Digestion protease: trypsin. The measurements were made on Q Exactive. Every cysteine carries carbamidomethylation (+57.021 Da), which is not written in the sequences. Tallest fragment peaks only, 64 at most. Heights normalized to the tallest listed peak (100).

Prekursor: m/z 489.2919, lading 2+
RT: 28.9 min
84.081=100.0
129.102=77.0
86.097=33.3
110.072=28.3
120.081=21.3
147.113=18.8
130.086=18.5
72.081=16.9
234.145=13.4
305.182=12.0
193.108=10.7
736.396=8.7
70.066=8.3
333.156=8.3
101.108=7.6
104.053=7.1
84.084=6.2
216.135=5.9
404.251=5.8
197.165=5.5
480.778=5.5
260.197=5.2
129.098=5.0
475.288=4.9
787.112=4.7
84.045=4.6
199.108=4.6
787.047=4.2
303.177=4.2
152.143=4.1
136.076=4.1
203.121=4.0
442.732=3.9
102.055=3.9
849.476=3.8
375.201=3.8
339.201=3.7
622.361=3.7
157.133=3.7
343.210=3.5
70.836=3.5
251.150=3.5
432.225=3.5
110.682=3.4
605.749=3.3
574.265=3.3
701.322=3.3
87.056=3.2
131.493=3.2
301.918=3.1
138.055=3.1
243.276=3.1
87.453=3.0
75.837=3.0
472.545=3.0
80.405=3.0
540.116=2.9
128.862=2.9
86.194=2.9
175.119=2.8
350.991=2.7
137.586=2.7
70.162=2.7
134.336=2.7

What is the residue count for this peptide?
Length: 9 residues.

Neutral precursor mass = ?
Take the m/z, subtract 1.00728, multiply what remains by 2, and you get 976.569 Da.

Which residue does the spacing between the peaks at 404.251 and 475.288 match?
The observed gap, 71.037, agrees with the residue mass of alanine (A), 71.037.

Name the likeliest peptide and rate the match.
KLNFAVASK
P(correct): 99%

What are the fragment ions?
147.113 (y1), 234.145 (y2), 305.182 (y3), 404.251 (y4), 475.288 (y5), 622.361 (y6), 736.396 (y7), 849.476 (y8), 129.102 (y1-H2O), 130.086 (y1-NH3), 216.135 (y2-H2O), 339.201 (b3-NH3), 101.108 (a1), 480.778 (precursor-NH3²⁺), 333.156 (internal NFA), 375.201 (internal LNF), 432.225 (internal NFAV), 72.081 (immonium V), 84.081 (immonium K-NH3), 86.097 (immonium L/I), 87.056 (immonium N), 120.081 (immonium F)

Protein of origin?
Protein disulfide-isomerase (pdia3, A0A8C4DMZ4), residues 293 to 301; it is shared, with other genes numbering 1.

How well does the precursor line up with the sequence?
m/z (calc) = 489.2926; error = -1.3 ppm.

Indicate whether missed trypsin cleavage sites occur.
Number missed: 1, directly after K1.